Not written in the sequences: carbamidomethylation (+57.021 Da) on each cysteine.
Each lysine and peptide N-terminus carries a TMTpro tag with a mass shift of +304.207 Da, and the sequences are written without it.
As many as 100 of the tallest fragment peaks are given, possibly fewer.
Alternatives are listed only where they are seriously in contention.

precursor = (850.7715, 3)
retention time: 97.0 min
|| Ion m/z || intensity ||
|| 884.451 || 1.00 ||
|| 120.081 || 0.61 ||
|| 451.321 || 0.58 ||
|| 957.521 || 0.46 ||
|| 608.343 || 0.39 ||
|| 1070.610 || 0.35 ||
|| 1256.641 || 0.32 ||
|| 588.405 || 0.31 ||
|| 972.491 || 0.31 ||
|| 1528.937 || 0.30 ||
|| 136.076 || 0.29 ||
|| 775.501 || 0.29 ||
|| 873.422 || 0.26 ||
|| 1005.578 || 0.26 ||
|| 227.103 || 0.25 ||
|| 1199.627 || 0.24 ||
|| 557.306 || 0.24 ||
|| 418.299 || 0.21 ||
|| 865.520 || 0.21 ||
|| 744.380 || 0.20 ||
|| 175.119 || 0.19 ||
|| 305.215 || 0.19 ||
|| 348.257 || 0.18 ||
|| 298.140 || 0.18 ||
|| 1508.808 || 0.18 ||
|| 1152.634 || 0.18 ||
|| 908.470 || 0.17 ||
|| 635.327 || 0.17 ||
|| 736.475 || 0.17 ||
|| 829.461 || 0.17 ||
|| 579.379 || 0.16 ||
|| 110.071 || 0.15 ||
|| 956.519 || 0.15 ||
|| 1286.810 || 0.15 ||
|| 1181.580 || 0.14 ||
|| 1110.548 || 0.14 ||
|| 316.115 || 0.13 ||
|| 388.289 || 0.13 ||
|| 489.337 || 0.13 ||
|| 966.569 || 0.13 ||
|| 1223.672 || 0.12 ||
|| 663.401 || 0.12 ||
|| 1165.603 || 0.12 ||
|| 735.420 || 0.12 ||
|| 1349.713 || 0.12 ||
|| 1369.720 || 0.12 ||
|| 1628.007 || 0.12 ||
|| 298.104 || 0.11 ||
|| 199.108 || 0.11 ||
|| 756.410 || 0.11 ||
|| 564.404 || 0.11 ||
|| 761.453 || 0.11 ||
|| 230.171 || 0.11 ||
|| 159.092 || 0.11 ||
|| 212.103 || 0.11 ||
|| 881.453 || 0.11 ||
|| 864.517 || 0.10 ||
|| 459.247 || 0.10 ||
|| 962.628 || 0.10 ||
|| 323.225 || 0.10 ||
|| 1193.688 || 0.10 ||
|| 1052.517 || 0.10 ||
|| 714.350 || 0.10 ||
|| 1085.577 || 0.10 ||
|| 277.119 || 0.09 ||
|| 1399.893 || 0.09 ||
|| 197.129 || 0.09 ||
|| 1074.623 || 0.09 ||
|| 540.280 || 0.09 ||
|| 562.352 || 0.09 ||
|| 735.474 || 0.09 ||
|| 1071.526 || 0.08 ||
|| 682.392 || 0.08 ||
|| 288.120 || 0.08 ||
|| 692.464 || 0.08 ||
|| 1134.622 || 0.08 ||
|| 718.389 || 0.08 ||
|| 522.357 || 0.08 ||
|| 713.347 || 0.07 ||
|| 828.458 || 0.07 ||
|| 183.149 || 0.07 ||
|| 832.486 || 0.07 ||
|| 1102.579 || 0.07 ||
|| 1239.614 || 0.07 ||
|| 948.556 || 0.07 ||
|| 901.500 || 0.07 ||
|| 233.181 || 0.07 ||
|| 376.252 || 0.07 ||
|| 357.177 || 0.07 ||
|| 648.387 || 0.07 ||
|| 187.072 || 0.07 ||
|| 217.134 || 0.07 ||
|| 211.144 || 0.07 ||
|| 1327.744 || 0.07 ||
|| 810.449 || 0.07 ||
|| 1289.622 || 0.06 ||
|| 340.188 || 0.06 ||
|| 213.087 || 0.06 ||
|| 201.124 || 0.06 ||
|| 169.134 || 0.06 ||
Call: MTAFEPEALGNLVEGLDFHR (99%)
Modifications: only the fixed ones | Calculated monoisotopic mass: 2549.2909 Da | Mass error: +0.7 ppm | Matched intensity: 30% | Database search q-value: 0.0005 | Specificity: one end was not made by the enzyme
Marked peaks: y1 at 175.119; y3 at 459.247; y6 at 744.380; y7 at 873.422; y8 at 972.491; y9 at 1085.577; y10 at 1199.627; y11 at 1256.641; y12 at 1369.720; b3 at 608.343; b5 at 884.451; b7 at 1110.548; b8 at 1181.580; y11-NH3 at 1239.614; internal PEA at 298.140; immonium H at 110.071; immonium F at 120.081; cleaved tag at 305.215

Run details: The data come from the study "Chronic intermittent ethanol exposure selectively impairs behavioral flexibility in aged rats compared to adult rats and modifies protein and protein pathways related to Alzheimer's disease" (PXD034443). The specimen is from Rattus norvegicus. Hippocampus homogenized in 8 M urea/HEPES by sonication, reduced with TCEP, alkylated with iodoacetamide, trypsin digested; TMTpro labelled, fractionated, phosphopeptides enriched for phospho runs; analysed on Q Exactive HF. The protease used was trypsin. Acquisition was done on Q Exactive HF.